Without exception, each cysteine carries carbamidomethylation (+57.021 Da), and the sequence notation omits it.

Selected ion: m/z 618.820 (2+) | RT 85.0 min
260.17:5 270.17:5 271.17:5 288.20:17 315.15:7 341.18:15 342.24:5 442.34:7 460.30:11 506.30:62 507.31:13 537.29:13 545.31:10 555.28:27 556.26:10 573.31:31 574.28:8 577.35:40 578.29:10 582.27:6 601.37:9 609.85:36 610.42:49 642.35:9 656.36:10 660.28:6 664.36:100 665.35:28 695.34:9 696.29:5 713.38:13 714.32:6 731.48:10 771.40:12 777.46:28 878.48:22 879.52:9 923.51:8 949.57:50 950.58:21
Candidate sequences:
- WTATLSAPFSR: high
Modifications: none
Calculated mass: 1235.6299 Da
Matched intensity: 82%
Cleavages seen: 6 of 10
Precursor neutral mass: 1235.625 Da
Residues the ladder does not order: W1-T2, P8-R11
What each peak is: a2 (260.17); b2-18 (270.17); b2 (288.20); b3-18 (341.18); b4-18 (442.34); b4 (460.30); y4 (506.30); y4 iso1 (507.31); a5 (545.31); b5-18 (555.28); b5-18 iso1 (556.26); b5 (573.31); b5 iso1 (574.28); y5 (577.35); y5 iso1 (578.29); precursor-18(2+) (609.85); b6-18 (642.35); b6 (660.28); y6 (664.36); y6 iso1 (665.35); b7-18 (713.38); b7-18 iso1 (714.32); b7 (731.48); y7 (777.46); y8 (878.48); y8 iso1 (879.52); y9 (949.57); y9 iso1 (950.58)

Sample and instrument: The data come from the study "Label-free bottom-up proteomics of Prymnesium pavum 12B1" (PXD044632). Species of origin: Prymnesium parvum. Sample conditions: strain: 12B1; material: lyophilized cell pellet; extract: tryptic peptides (urea/SDS lysate). The peptides result from digestion with trypsin. Spectra from Orbitrap Fusion, fragmentation method CID. Low-resolution MS/MS; allow 0.5 m/z on fragment masses.